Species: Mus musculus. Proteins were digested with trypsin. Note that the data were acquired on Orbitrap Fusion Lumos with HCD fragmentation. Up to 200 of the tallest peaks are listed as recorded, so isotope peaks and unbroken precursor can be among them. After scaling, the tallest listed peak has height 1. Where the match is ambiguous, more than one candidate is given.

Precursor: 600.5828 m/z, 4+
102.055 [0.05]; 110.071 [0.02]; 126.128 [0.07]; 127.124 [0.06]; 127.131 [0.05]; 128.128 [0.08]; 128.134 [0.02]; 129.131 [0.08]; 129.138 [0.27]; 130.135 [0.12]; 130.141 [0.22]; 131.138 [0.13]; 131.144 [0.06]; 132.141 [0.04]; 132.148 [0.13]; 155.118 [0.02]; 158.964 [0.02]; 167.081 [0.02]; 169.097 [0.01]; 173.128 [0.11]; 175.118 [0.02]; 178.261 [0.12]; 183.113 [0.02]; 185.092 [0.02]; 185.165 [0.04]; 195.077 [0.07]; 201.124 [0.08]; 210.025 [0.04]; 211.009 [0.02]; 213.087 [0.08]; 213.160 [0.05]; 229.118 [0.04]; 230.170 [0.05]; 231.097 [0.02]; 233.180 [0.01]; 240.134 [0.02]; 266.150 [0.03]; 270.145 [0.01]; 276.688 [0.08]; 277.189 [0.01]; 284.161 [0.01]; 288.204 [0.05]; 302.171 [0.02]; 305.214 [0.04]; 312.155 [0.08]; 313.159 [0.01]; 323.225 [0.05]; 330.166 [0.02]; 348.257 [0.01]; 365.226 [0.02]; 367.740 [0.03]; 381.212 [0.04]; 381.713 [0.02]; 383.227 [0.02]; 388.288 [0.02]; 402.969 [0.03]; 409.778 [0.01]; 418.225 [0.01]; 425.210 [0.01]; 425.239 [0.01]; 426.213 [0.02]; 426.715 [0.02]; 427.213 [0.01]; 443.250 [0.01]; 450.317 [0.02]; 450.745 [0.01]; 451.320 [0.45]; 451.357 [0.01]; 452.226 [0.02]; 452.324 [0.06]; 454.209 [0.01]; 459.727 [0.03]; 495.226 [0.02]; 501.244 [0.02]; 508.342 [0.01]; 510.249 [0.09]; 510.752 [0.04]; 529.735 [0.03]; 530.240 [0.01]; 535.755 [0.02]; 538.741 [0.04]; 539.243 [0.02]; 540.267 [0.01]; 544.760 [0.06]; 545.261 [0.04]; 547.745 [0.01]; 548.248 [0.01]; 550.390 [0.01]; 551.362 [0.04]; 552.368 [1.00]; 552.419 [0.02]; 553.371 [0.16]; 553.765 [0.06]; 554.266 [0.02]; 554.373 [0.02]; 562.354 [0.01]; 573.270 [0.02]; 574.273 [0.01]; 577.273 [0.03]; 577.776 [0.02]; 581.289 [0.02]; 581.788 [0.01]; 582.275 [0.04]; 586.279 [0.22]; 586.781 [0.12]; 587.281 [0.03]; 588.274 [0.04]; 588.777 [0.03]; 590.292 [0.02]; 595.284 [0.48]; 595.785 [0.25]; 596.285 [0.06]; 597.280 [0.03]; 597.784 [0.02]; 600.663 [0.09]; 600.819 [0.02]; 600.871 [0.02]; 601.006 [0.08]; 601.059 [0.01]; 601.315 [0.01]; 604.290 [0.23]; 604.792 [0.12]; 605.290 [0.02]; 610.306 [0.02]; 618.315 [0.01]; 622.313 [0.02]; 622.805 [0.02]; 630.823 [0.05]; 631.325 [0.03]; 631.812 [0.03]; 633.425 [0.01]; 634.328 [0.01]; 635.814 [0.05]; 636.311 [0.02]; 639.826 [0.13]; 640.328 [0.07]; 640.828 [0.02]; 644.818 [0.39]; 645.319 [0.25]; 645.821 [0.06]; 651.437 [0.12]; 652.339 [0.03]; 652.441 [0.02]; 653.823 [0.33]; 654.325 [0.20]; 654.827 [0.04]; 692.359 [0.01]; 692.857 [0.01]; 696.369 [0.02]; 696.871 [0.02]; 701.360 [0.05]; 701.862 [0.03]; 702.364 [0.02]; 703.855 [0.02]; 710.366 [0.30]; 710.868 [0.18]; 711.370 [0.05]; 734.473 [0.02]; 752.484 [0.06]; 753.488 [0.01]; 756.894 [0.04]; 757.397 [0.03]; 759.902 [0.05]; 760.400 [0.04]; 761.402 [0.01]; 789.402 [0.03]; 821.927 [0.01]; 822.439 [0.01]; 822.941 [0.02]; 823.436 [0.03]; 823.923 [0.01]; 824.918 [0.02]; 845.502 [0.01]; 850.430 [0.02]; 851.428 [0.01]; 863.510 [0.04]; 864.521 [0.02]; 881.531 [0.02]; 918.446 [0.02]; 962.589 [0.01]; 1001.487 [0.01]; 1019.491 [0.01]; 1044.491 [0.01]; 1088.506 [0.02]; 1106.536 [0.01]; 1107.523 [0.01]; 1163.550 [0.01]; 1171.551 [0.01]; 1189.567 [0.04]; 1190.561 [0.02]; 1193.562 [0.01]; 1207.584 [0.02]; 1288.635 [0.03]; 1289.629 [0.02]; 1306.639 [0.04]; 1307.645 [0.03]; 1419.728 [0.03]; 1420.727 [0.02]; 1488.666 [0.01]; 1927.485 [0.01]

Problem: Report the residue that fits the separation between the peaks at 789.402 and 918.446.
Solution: That is a gap of 129.044, so it matches glutamate (E) (residue mass 129.043).

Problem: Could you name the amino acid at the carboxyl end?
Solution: Lysine, i.e. K.

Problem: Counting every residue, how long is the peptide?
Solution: It contains 20 residues.

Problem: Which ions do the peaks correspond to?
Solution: y(1) (451.320), y(2) (552.368), y(2)++ (276.688), y(3) (651.437), y(4) (752.484), y(5) (881.531), b(2) (201.124), b(5) (452.226), b(7) (652.339), b(8) (789.402), b(9) (918.446), b(9)++ (459.727), b(10) (1019.491), b(10)++ (510.249), b(11)++ (553.765), b(12)++ (604.290), b(13) (1306.639), b(13)++ (653.823), b(14) (1419.728), b(14)++ (710.366), b(15)++ (759.902), y(3)-H2O (633.425), y(4)-H2O (734.473), y(4)-H2O++ (367.740), y(5)-H2O (863.510), y(6)-H2O (962.589), b(2)-H2O (183.113), b(3)-H2O (240.134), b(7)-H2O (634.328), b(10)-H2O (1001.487), b(10)-H2O++ (501.244), b(11)-H2O (1088.506), b(11)-H2O++ (544.760), b(12)-H2O (1189.567), b(12)-H2O++ (595.284), b(13)-H2O (1288.635), b(13)-H2O++ (644.818), b(14)-H2O++ (701.360), a(2) (173.128), a(8) (761.402), int VL-CO (185.165), int ET-H2O (213.087), int VL (213.160), int VE (229.118), int ET (231.097), int TVT-H2O (284.161), int TVT (302.171), int VET-H2O (312.155), int VET (330.166), int LVET (443.250), E immonium (102.055), H immonium (110.071), cleaved tag (305.214), reporter (126.128), reporter (127.124), reporter (127.131), reporter (128.128), reporter (128.134), reporter (129.131), reporter (129.138), reporter (130.135), reporter (130.141), reporter (131.138), reporter (131.144), reporter (132.141), reporter (132.148), y(2)++ iso1 (277.189), int VET-H2O iso1 (313.159), y(1) iso1 (452.324), b(10)++ iso1 (510.752), b(11)-H2O++ iso1 (545.261), y(2) iso1 (553.371), b(11)++ iso1 (554.266), y(2) iso2 (554.373), b(12)-H2O++ iso1 (595.785), b(12)-H2O++ iso2 (596.285), b(12)++ iso1 (604.792), b(12)++ iso2 (605.290), b(13)-H2O++ iso1 (645.319), b(13)-H2O++ iso2 (645.821), y(3) iso1 (652.441), b(13)++ iso1 (654.325), b(13)++ iso2 (654.827), b(14)-H2O++ iso1 (701.862), b(14)-H2O++ iso2 (702.364), b(14)++ iso1 (710.868), b(14)++ iso2 (711.370), y(4) iso1 (753.488), b(15)++ iso1 (760.400), y(5)-H2O iso1 (864.521), b(12)-H2O iso1 (1190.561), b(13)-H2O iso1 (1289.629), b(13) iso1 (1307.645), b(14) iso1 (1420.727)

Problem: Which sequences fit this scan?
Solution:
- LSGGHSLHETSTVLVETVTK[TMTpro] - high, 99%

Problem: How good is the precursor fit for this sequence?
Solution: Expected m/z 600.5830; deviation -0.3 ppm.

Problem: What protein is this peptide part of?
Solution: Filamin-C (Flnc, Q8VHX6), residues 2598 to 2617.